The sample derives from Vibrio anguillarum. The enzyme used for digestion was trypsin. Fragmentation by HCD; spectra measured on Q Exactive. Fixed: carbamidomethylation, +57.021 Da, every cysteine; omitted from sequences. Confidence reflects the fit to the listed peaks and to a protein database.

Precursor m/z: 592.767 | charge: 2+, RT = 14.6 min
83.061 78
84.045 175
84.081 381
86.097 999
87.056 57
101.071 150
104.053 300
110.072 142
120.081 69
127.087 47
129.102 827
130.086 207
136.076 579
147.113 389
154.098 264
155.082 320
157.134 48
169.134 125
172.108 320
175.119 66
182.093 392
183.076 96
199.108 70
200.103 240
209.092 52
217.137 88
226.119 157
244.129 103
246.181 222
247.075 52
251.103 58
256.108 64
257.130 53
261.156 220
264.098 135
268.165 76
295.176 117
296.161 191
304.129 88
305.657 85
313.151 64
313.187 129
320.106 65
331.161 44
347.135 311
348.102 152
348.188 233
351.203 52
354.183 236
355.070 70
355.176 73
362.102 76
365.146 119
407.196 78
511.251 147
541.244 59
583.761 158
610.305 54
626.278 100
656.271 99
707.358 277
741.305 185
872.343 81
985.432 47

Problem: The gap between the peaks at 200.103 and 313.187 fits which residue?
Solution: Taking the difference yields 113.084, in agreement with leucine or isoleucine (L/I), residue mass 113.084.

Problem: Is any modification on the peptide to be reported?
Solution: Negative.

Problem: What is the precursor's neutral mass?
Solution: Mass (neutral) 1183.519 Da, computed as (m/z − 1.00728) × 2.

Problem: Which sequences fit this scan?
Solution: QALMDDYSNK
Probability correct: 99%

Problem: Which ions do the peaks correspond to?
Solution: 147.11 y1+ | 261.16 y2+ | 348.19 y3+ | 511.25 y4+ | 626.28 y5+ | 741.31 y6+ | 872.34 y7+ | 985.43 y8+ | 200.10 b2+ | 313.19 b3+ | 129.10 y1-H2O+ | 130.09 y1-NH3+ | 244.13 y2-NH3+ | 331.16 y3-NH3+ | 182.09 b2-H2O+ | 183.08 b2-NH3+ | 295.18 b3-H2O+ | 296.16 b3-NH3+ | 541.24 b5-H2O+ | 656.27 b6-H2O+ | 101.07 a1+ | 172.11 a2+ | 583.76 precursor-H2O++ | 247.08 internal-MD | 251.10 internal-YS | 347.14 internal-YSN-H2O | 362.10 internal-MDD | 365.15 internal-YSN | 84.05 imm. Q-NH3 | 84.08 imm. K-NH3 | 86.10 imm. L/I | 87.06 imm. N | 104.05 imm. M | 136.08 imm. Y